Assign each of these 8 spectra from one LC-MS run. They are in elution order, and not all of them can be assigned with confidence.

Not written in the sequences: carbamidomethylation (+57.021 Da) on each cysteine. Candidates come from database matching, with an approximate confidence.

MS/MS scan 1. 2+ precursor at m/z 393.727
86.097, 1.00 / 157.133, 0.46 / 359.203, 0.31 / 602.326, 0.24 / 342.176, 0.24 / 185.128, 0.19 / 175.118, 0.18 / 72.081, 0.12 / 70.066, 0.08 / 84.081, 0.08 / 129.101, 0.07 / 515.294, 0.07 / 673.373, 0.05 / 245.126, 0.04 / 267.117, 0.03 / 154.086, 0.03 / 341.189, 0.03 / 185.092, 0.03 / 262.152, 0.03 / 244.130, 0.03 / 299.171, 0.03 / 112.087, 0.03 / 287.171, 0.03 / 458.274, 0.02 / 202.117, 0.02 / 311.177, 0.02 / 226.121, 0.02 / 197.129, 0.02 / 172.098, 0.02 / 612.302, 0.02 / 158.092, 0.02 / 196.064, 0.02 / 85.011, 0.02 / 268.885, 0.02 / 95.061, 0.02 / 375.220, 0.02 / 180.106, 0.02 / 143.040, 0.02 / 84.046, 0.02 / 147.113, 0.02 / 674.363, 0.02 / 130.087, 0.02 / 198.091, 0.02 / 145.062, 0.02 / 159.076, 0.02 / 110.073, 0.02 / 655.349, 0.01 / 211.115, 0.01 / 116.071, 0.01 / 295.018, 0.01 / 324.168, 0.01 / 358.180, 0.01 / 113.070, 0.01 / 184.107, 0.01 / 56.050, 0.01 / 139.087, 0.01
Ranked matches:
  LASGVPSR (near certain, 99%)
Mods: none | Share of listed intensity explained: 83% | Specificity: one end was not made by the enzyme | Order taken from the database: none
Matched peaks:
86.097, 1.00 "imm L/I" / 157.133, 0.46 "a2" / 359.203, 0.31 "y3" / 602.326, 0.24 "y6" / 342.176, 0.24 "y3-NH3" / 185.128, 0.19 "b2" / 175.118, 0.18 "y1" / 72.081, 0.12 "imm V" / 70.066, 0.08 "imm P" / 84.081, 0.08 "?" / 129.101, 0.07 "?" / 515.294, 0.07 "y5" / 673.373, 0.05 "y7" / 245.126, 0.04 "y2-NH3" / 267.117, 0.03 "?" / 154.086, 0.03 "?" / 341.189, 0.03 "y3-H2O" / 185.092, 0.03 "int PS" / 262.152, 0.03 "y2" / 244.130, 0.03 "int SGV" / 299.171, 0.03 "?" / 112.087, 0.03 "imm R-NH3" / 287.171, 0.03 "?" / 458.274, 0.02 "y4" / 202.117, 0.02 "?" / 311.177, 0.02 "b4-H2O" / 226.121, 0.02 "int SGV-H2O" / 197.129, 0.02 "int VP" / 172.098, 0.02 "?" / 612.302, 0.02 "?" / 158.092, 0.02 "y1-NH3" / 196.064, 0.02 "?" / 85.011, 0.02 "?" / 268.885, 0.02 "?" / 95.061, 0.02 "?" / 375.220, 0.02 "?" / 180.106, 0.02 "?" / 143.040, 0.02 "?" / 84.046, 0.02 "?" / 147.113, 0.02 "?" / 674.363, 0.02 "?" / 130.087, 0.02 "?" / 198.091, 0.02 "?" / 145.062, 0.02 "int SG" / 159.076, 0.02 "int AS" / 110.073, 0.02 "?" / 655.349, 0.01 "y7-H2O" / 211.115, 0.01 "?" / 116.071, 0.01 "?" / 295.018, 0.01 "?" / 324.168, 0.01 "?" / 358.180, 0.01 "?" / 113.070, 0.01 "?" / 184.107, 0.01 "?" / 56.050, 0.01 "?" / 139.087, 0.01 "?"

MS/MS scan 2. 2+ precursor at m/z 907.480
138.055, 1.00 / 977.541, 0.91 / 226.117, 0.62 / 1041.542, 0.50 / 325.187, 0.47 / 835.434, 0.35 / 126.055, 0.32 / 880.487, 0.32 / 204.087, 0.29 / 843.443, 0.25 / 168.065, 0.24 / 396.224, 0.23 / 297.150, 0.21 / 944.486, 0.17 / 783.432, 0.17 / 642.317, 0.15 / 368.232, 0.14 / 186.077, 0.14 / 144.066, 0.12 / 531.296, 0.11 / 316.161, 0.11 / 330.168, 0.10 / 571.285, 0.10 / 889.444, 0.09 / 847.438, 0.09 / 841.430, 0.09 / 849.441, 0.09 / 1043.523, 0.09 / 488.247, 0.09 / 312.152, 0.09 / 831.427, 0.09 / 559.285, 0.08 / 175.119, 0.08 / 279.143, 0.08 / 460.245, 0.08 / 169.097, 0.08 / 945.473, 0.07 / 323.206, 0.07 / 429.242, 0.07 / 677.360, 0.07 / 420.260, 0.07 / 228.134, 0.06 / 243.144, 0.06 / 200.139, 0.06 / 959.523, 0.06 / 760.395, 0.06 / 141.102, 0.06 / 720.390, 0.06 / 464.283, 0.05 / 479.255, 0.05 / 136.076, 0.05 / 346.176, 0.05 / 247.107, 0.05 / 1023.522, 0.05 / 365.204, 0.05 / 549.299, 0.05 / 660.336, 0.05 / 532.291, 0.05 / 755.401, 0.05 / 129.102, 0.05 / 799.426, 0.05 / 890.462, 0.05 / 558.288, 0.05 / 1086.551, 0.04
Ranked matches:
  APQVYTIPPPKEQM(+15.99)AK (toss-up, 40%)
  anything else (toss-up, 60%)
Matched peaks:
138.055, 1.00 "?" / 977.541, 0.91 "y9-CH4SO" / 226.117, 0.62 "?" / 1041.542, 0.50 "y9" / 325.187, 0.47 "?" / 835.434, 0.35 "?" / 126.055, 0.32 "?" / 880.487, 0.32 "y8-CH4SO" / 204.087, 0.29 "?" / 843.443, 0.25 "?" / 168.065, 0.24 "?" / 396.224, 0.23 "b4" / 297.150, 0.21 "?" / 944.486, 0.17 "y8" / 783.432, 0.17 "y7-CH4SO" / 642.317, 0.15 "b6-H2O" / 368.232, 0.14 "a4" / 186.077, 0.14 "?" / 144.066, 0.12 "?" / 531.296, 0.11 "a5" / 316.161, 0.11 "?" / 330.168, 0.10 "?" / 571.285, 0.10 "?" / 889.444, 0.09 "?" / 847.438, 0.09 "y7" / 841.430, 0.09 "?" / 849.441, 0.09 "?" / 1043.523, 0.09 "?" / 488.247, 0.09 "?" / 312.152, 0.09 "?" / 831.427, 0.09 "?" / 559.285, 0.08 "b5" / 175.119, 0.08 "?" / 279.143, 0.08 "b3-H2O" / 460.245, 0.08 "?" / 169.097, 0.08 "b2" / 945.473, 0.07 "?" / 323.206, 0.07 "?" / 429.242, 0.07 "y4-CH4SO" / 677.360, 0.07 "?" / 420.260, 0.07 "?" / 228.134, 0.06 "?" / 243.144, 0.06 "?" / 200.139, 0.06 "y2-H2O" / 959.523, 0.06 "?" / 760.395, 0.06 "?" / 141.102, 0.06 "a2" / 720.390, 0.06 "?" / 464.283, 0.05 "?" / 479.255, 0.05 "?" / 136.076, 0.05 "imm Y" / 346.176, 0.05 "?" / 247.107, 0.05 "?" / 1023.522, 0.05 "y9-H2O" / 365.204, 0.05 "?" / 549.299, 0.05 "?" / 660.336, 0.05 "b6" / 532.291, 0.05 "?" / 755.401, 0.05 "b7-H2O" / 129.102, 0.05 "y1-H2O" / 799.426, 0.05 "?" / 890.462, 0.05 "?" / 558.288, 0.05 "y5-CH4SO" / 1086.551, 0.04 "?"

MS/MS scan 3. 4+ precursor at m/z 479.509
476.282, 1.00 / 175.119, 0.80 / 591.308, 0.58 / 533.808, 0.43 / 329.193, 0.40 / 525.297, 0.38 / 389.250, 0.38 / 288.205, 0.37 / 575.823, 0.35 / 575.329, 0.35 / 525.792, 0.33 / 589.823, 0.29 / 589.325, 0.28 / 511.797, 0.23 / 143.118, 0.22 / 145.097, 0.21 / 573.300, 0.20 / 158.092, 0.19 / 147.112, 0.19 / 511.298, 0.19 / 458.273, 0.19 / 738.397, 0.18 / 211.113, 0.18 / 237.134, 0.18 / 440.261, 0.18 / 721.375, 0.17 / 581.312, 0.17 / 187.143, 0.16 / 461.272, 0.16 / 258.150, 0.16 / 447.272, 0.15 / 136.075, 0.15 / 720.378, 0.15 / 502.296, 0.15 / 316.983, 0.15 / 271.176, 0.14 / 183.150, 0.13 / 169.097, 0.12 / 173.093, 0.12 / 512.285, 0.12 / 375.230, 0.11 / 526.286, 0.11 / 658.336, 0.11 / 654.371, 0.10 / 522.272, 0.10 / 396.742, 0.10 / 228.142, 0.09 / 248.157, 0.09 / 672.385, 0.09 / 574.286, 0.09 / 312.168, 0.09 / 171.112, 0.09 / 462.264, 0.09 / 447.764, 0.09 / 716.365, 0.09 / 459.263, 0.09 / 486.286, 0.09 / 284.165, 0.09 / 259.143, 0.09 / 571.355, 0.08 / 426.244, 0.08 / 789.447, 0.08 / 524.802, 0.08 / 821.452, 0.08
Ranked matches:
  TARPPLREQQFN(+0.98)STIR (near certain, 99%)
Mods: deamidation on N12 | Share of listed intensity explained: 49% | Order taken from the database: T1-A2, P5-R7
Matched peaks:
476.282, 1.00 "y4" / 175.119, 0.80 "y1" / 591.308, 0.58 "y5" / 533.808, 0.43 "?" / 329.193, 0.40 "b3" / 525.297, 0.38 "b9²⁺" / 389.250, 0.38 "y3" / 288.205, 0.37 "y2" / 575.823, 0.35 "?" / 575.329, 0.35 "?" / 525.792, 0.33 "?" / 589.823, 0.29 "b10²⁺ M+1" / 589.325, 0.28 "b10²⁺" / 511.797, 0.23 "?" / 143.118, 0.22 "?" / 145.097, 0.21 "a2" / 573.300, 0.20 "y5-H2O" / 158.092, 0.19 "y1-NH3" / 147.112, 0.19 "?" / 511.298, 0.19 "?" / 458.273, 0.19 "y4-H2O" / 738.397, 0.18 "?" / 211.113, 0.18 "?" / 237.134, 0.18 "?" / 440.261, 0.18 "?" / 721.375, 0.17 "?" / 581.312, 0.17 "?" / 187.143, 0.16 "?" / 461.272, 0.16 "b8²⁺" / 258.150, 0.16 "?" / 447.272, 0.15 "?" / 136.075, 0.15 "?" / 720.378, 0.15 "b12²⁺" / 502.296, 0.15 "?" / 316.983, 0.15 "?" / 271.176, 0.14 "y2-NH3" / 183.150, 0.13 "?" / 169.097, 0.12 "?" / 173.093, 0.12 "b2" / 512.285, 0.12 "?" / 375.230, 0.11 "?" / 526.286, 0.11 "?" / 658.336, 0.11 "?" / 654.371, 0.10 "?" / 522.272, 0.10 "?" / 396.742, 0.10 "b7²⁺" / 228.142, 0.09 "?" / 248.157, 0.09 "?" / 672.385, 0.09 "?" / 574.286, 0.09 "y5-NH3" / 312.168, 0.09 "b3-NH3" / 171.112, 0.09 "?" / 462.264, 0.09 "?" / 447.764, 0.09 "?" / 716.365, 0.09 "?" / 459.263, 0.09 "?" / 486.286, 0.09 "?" / 284.165, 0.09 "?" / 259.143, 0.09 "?" / 571.355, 0.08 "?" / 426.244, 0.08 "b4" / 789.447, 0.08 "?" / 524.802, 0.08 "?" / 821.452, 0.08 "?"

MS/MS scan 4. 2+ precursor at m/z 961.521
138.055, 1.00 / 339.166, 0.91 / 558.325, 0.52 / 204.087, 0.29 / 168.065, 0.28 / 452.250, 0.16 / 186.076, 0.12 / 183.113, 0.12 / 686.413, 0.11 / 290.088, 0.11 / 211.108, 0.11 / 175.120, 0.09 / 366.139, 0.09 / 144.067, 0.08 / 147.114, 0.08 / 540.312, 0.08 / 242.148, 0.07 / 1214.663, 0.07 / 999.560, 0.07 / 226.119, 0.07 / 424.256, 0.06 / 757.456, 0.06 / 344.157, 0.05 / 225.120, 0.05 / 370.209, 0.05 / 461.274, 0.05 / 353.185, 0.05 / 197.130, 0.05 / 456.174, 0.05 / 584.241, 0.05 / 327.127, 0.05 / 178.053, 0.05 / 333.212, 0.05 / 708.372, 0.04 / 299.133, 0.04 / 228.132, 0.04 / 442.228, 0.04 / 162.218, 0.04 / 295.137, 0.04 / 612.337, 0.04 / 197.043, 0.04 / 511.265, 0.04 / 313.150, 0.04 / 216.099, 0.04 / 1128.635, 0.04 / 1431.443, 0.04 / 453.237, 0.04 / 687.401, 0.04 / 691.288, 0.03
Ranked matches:
  QVQ(-17.03)LQQSGGDLVKPGGSLK (long shot, 20%)
  Q(-17.03)VQLQQSGGDLVKPGGSLK (long shot, 15%)
  anything else (likely, 65%)
Localization is not certain.
Matched peaks (first sequence):
138.055, 1.00 "?" / 339.166, 0.91 "b3" / 558.325, 0.52 "y6" / 204.087, 0.29 "?" / 168.065, 0.28 "?" / 452.250, 0.16 "b4" / 186.076, 0.12 "?" / 183.113, 0.12 "?" / 686.413, 0.11 "y7" / 290.088, 0.11 "?" / 211.108, 0.11 "b2-NH3" / 175.120, 0.09 "?" / 366.139, 0.09 "?" / 144.067, 0.08 "?" / 147.114, 0.08 "y1" / 540.312, 0.08 "y6-H2O" / 242.148, 0.07 "?" / 1214.663, 0.07 "y13" / 999.560, 0.07 "?" / 226.119, 0.07 "?" / 424.256, 0.06 "a4" / 757.456, 0.06 "?" / 344.157, 0.05 "int QQS" / 225.120, 0.05 "?" / 370.209, 0.05 "int LQQ" / 461.274, 0.05 "y5" / 353.185, 0.05 "?" / 197.130, 0.05 "?" / 456.174, 0.05 "?" / 584.241, 0.05 "?" / 327.127, 0.05 "?" / 178.053, 0.05 "?" / 333.212, 0.05 "?" / 708.372, 0.04 "b6" / 299.133, 0.04 "int PGGS" / 228.132, 0.04 "b2" / 442.228, 0.04 "?" / 162.218, 0.04 "?" / 295.137, 0.04 "?" / 612.337, 0.04 "?" / 197.043, 0.04 "?" / 511.265, 0.04 "?" / 313.150, 0.04 "?" / 216.099, 0.04 "?" / 1128.635, 0.04 "?" / 1431.443, 0.04 "?" / 453.237, 0.04 "?" / 687.401, 0.04 "?" / 691.288, 0.03 "?"

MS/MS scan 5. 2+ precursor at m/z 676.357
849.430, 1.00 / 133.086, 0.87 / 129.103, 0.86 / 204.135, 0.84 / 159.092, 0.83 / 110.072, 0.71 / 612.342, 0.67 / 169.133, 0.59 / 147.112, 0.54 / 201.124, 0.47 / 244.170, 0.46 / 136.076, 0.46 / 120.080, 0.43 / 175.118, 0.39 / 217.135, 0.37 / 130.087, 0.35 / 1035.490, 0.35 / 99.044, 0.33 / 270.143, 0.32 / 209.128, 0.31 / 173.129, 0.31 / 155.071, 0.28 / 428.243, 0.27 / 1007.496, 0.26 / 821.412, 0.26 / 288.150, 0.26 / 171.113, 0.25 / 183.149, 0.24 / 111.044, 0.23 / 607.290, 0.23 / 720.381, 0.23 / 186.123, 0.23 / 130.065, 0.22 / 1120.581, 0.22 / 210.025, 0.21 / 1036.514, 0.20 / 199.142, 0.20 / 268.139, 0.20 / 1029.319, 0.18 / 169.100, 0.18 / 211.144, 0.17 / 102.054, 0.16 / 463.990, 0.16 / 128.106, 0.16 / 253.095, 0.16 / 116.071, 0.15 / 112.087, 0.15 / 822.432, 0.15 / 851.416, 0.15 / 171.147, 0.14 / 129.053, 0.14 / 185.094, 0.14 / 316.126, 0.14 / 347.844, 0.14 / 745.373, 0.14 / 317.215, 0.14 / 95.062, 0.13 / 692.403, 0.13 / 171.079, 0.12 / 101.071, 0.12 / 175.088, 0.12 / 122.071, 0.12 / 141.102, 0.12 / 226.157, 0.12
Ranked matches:
  Q(-17.03)RPGQGLEWIGK (toss-up, 55%)
  QRPGQ(-17.03)GLEWIGK (long shot, 15%)
  anything else (long shot, 30%)
Localization is not certain.
Matched peaks (first sequence):
849.430, 1.00 "b8" / 133.086, 0.87 "?" / 129.103, 0.86 "y1-H2O" / 204.135, 0.84 "y2" / 159.092, 0.83 "imm W" / 110.072, 0.71 "?" / 612.342, 0.67 "y11-NH3²⁺" / 169.133, 0.59 "?" / 147.112, 0.54 "y1" / 201.124, 0.47 "?" / 244.170, 0.46 "?" / 136.076, 0.46 "?" / 120.080, 0.43 "?" / 175.118, 0.39 "?" / 217.135, 0.37 "?" / 130.087, 0.35 "y1-NH3" / 1035.490, 0.35 "b9" / 99.044, 0.33 "?" / 270.143, 0.32 "?" / 209.128, 0.31 "?" / 173.129, 0.31 "?" / 155.071, 0.28 "?" / 428.243, 0.27 "?" / 1007.496, 0.26 "a9" / 821.412, 0.26 "?" / 288.150, 0.26 "?" / 171.113, 0.25 "?" / 183.149, 0.24 "?" / 111.044, 0.23 "?" / 607.290, 0.23 "b6" / 720.381, 0.23 "b7" / 186.123, 0.23 "y2-H2O" / 130.065, 0.22 "?" / 1120.581, 0.22 "?" / 210.025, 0.21 "?" / 1036.514, 0.20 "?" / 199.142, 0.20 "?" / 268.139, 0.20 "b2" / 1029.319, 0.18 "?" / 169.100, 0.18 "?" / 211.144, 0.17 "?" / 102.054, 0.16 "imm E" / 463.990, 0.16 "?" / 128.106, 0.16 "?" / 253.095, 0.16 "?" / 116.071, 0.15 "?" / 112.087, 0.15 "imm R-NH3" / 822.432, 0.15 "?" / 851.416, 0.15 "?" / 171.147, 0.14 "?" / 129.053, 0.14 "?" / 185.094, 0.14 "?" / 316.126, 0.14 "?" / 347.844, 0.14 "?" / 745.373, 0.14 "?" / 317.215, 0.14 "y3" / 95.062, 0.13 "?" / 692.403, 0.13 "?" / 171.079, 0.12 "?" / 101.071, 0.12 "imm Q" / 175.088, 0.12 "?" / 122.071, 0.12 "?" / 141.102, 0.12 "?" / 226.157, 0.12 "?"

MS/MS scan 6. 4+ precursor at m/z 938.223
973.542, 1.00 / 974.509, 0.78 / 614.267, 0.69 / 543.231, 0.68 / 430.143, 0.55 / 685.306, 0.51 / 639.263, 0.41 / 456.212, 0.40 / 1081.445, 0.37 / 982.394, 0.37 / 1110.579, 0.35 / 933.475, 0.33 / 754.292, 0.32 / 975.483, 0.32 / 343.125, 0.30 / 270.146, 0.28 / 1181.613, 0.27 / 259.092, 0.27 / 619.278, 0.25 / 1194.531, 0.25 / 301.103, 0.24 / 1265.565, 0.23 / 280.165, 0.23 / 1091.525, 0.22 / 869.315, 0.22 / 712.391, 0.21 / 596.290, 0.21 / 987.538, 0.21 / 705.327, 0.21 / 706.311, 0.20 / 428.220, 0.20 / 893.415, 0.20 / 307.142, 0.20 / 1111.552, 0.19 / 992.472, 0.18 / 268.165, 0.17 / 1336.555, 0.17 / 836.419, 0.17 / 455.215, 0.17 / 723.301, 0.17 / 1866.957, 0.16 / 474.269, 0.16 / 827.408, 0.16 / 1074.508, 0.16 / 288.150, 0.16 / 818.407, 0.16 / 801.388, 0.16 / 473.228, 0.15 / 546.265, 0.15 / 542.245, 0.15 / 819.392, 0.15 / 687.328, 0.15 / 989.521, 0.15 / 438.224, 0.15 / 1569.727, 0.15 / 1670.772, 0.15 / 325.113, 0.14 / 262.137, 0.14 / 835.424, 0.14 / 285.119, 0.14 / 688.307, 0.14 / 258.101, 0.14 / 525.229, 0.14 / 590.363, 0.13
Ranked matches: none found

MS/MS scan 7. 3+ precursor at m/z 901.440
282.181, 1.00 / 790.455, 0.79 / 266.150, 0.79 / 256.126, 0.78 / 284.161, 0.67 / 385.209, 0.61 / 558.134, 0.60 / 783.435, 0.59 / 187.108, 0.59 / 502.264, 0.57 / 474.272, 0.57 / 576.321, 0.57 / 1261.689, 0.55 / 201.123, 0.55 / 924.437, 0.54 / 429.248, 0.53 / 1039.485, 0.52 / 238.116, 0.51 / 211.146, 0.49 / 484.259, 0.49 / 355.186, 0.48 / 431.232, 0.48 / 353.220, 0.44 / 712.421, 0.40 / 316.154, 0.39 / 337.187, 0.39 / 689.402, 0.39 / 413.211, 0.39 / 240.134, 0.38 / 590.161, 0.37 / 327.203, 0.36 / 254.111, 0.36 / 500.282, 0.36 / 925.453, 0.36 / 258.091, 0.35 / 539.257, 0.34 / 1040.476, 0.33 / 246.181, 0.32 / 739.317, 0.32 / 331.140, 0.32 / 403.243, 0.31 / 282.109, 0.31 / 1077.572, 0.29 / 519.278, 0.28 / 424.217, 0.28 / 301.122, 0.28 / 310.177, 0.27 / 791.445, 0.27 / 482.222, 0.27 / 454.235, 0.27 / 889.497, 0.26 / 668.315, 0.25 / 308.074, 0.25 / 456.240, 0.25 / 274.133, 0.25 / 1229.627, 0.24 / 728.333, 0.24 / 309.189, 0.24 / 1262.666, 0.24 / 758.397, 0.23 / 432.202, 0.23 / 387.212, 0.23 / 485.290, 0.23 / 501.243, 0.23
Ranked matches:
  LPVDTPHFNHTKDTRYM(+15.99)SSYFK picked at isotope +2 (long shot, 35%)
  anything else (likely, 65%)
Matched peaks:
282.181, 1.00 "?" / 790.455, 0.79 "?" / 266.150, 0.79 "?" / 256.126, 0.78 "?" / 284.161, 0.67 "?" / 385.209, 0.61 "?" / 558.134, 0.60 "?" / 783.435, 0.59 "?" / 187.108, 0.59 "?" / 502.264, 0.57 "?" / 474.272, 0.57 "?" / 576.321, 0.57 "?" / 1261.689, 0.55 "?" / 201.123, 0.55 "?" / 924.437, 0.54 "?" / 429.248, 0.53 "?" / 1039.485, 0.52 "y16²⁺" / 238.116, 0.51 "?" / 211.146, 0.49 "b2" / 484.259, 0.49 "?" / 355.186, 0.48 "?" / 431.232, 0.48 "?" / 353.220, 0.44 "?" / 712.421, 0.40 "?" / 316.154, 0.39 "y5²⁺" / 337.187, 0.39 "?" / 689.402, 0.39 "?" / 413.211, 0.39 "?" / 240.134, 0.38 "?" / 590.161, 0.37 "?" / 327.203, 0.36 "?" / 254.111, 0.36 "?" / 500.282, 0.36 "?" / 925.453, 0.36 "?" / 258.091, 0.35 "?" / 539.257, 0.34 "?" / 1040.476, 0.33 "?" / 246.181, 0.32 "?" / 739.317, 0.32 "?" / 331.140, 0.32 "?" / 403.243, 0.31 "?" / 282.109, 0.31 "?" / 1077.572, 0.29 "?" / 519.278, 0.28 "?" / 424.217, 0.28 "?" / 301.122, 0.28 "?" / 310.177, 0.27 "?" / 791.445, 0.27 "?" / 482.222, 0.27 "?" / 454.235, 0.27 "b8²⁺" / 889.497, 0.26 "?" / 668.315, 0.25 "?" / 308.074, 0.25 "?" / 456.240, 0.25 "?" / 274.133, 0.25 "?" / 1229.627, 0.24 "?" / 728.333, 0.24 "?" / 309.189, 0.24 "?" / 1262.666, 0.24 "?" / 758.397, 0.23 "?" / 432.202, 0.23 "?" / 387.212, 0.23 "?" / 485.290, 0.23 "?" / 501.243, 0.23 "?"

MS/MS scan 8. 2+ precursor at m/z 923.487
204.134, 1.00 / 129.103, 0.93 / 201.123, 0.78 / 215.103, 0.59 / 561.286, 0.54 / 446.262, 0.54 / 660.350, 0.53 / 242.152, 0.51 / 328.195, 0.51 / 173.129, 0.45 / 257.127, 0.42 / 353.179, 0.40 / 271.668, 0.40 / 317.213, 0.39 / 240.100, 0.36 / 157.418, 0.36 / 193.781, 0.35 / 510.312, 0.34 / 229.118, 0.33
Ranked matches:
  VDLQQQIM(+15.99)TIVDELGK (very likely, 90%)
Mods: oxidation on M8 | Share of listed intensity explained: 46% | Order taken from the database: V1-D2, L3-I10, G15-K16
Matched peaks:
204.134, 1.00 "y2" / 129.103, 0.93 "y1-H2O" / 201.123, 0.78 "?" / 215.103, 0.59 "b2" / 561.286, 0.54 "y5" / 446.262, 0.54 "y4" / 660.350, 0.53 "y6" / 242.152, 0.51 "?" / 328.195, 0.51 "?" / 173.129, 0.45 "?" / 257.127, 0.42 "?" / 353.179, 0.40 "?" / 271.668, 0.40 "?" / 317.213, 0.39 "y3" / 240.100, 0.36 "?" / 157.418, 0.36 "?" / 193.781, 0.35 "?" / 510.312, 0.34 "?" / 229.118, 0.33 "?"

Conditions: Sample: Mus musculus. Enzymatic digestion was performed using trypsin. Spectra were acquired by HCD fragmentation; the instrument was LTQ Orbitrap Velos.